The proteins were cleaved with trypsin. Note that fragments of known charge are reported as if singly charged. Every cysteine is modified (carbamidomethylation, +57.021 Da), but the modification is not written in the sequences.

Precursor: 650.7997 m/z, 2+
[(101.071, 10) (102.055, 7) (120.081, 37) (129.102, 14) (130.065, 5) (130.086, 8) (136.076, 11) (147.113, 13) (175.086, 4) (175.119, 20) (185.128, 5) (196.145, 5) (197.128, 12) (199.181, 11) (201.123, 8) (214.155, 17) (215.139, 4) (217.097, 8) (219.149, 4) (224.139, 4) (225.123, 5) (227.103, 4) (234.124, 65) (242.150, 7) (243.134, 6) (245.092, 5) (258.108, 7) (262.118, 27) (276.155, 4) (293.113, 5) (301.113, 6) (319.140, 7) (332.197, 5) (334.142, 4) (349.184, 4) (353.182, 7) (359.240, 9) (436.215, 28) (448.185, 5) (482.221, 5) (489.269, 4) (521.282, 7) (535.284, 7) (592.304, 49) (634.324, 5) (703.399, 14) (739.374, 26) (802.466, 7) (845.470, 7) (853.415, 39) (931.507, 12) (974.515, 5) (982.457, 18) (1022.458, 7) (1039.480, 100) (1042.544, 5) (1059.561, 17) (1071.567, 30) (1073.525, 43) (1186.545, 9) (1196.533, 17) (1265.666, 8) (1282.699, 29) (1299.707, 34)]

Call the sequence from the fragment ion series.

The 2+ precursor at m/z 650.7997 corresponds to a neutral mass of 1299.585 Da.

The y-ion series, read from the C-terminus, with a start of 19.018 (water plus a proton):
y1 175.119: +156.101 = R
y3 349.184: +174.065 = perhaps S + S
y4 436.215: +87.031 = S
y5 535.284: +99.069 = V
y6 592.304: +57.020 = G
y7 739.374: +147.070 = F
y8 853.415: +114.041 = N
y9 982.457: +129.042 = E
y10 1039.480: +57.023 = G
y11 1186.545: +147.065 = F
From the last y ion up to MH+: 114.05 = N

b ions in order from the N-terminus, measured from a proton (1.007):
b2 262.118: +261.111 = tentatively F + N, order unknown
b3 319.140: +57.022 = G
b4 448.185: +129.045 = E

So far the sequence reads NFGENFGVS<174.065>R, with masses in place of the unread parts.

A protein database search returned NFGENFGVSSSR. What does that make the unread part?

174.065: SS, 174.064 by calculation
Peptide mass: 1299.584 Da (calculated).

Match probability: 0.99
Ions assigned: imm(E) = 102.055 | imm(F) = 120.081 | y1+ = 175.119 | a2+ = 234.124 | b2-NH3+ = 245.092 | b2+ = 262.118 | int GEN = 301.113 | b3+ = 319.140 | int FGE = 334.142 | y3+ = 349.184 | y4+ = 436.215 | b4+ = 448.185 | y5+ = 535.284 | y6+ = 592.304 | y7+ = 739.374 | y8+ = 853.415 | y9+ = 982.457 | y10-NH3+ = 1022.458 | y10+ = 1039.480 | y11+ = 1186.545